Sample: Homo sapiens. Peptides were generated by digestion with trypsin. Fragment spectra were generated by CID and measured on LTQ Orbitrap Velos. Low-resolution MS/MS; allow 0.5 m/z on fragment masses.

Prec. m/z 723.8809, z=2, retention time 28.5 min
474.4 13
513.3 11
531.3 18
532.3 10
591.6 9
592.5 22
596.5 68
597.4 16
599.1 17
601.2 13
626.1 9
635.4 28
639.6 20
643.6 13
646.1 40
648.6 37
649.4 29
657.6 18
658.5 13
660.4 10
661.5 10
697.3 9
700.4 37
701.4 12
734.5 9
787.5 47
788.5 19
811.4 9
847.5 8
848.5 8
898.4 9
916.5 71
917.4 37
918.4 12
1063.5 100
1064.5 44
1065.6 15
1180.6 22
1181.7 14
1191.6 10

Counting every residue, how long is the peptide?
13 residues in total.

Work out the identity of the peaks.
y4	474.4
y6	700.4
y7	787.5
y8	916.5
y9	1063.5
y10	1191.6
y10²⁺	596.5
y11²⁺	646.1
b5	531.3
b6	660.4
b5-H2O	513.3
y6+i	701.4
y7+i	788.5
y8+i	917.4
y9+i	1064.5

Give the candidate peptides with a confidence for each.
GVVKFESPEVAER [almost certain, 99%]

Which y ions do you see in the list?
y4, y6, y7, y8, y9, y10 and y11.

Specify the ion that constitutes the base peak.
m/z 1063.5: y9, the last 9 residues (FESPEVAER), charge 1+.

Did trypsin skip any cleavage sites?
The missed-cleavage count is 1, with no cut after K4.